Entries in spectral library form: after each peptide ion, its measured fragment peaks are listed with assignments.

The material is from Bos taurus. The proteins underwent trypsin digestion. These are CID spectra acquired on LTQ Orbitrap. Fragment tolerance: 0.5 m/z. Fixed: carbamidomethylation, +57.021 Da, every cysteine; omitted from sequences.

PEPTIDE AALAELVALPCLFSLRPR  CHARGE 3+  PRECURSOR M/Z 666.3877
573.55: 1.000 [y9++]
630.05: 0.825 [y10++]
715.08: 0.660 [y12++]
771.70: 0.519 [y13++]
836.11: 0.400 [y14++]
609.09: 0.340
871.68: 0.251 [y15++ or y7-NH3]
913.37: 0.184
574.64: 0.147
928.21: 0.146 [y16++]
619.16: 0.136 [y16+++]
852.44: 0.133 [b9]
739.53: 0.111 [b8]
589.68: 0.103
438.02: 0.094
785.97: 0.088
531.67: 0.077
480.13: 0.076
815.81: 0.066
569.46: 0.059 [b6]
715.78: 0.059
765.67: 0.056
389.79: 0.056
793.32: 0.055
862.63: 0.054
849.55: 0.052
892.50: 0.050
803.30: 0.050
612.26: 0.049
628.53: 0.048 [y5]
367.12: 0.047
543.94: 0.045
719.26: 0.044
568.59: 0.043
564.39: 0.041
875.87: 0.041
604.53: 0.040
858.86: 0.040
757.76: 0.039
1157.13: 0.039
872.97: 0.038
1130.15: 0.038
423.85: 0.037
1145.81: 0.036 [y9]
721.50: 0.036 [b8-H2O]
785.36: 0.035
620.30: 0.033
802.55: 0.033
1056.84: 0.033
508.27: 0.032
848.64: 0.032
461.03: 0.031
759.05: 0.031
809.12: 0.030
524.37: 0.030
914.23: 0.030
609.86: 0.029
533.68: 0.029
706.51: 0.028
926.09: 0.027
854.88: 0.027
775.82: 0.027
712.65: 0.026
943.68: 0.026
How sure: 99%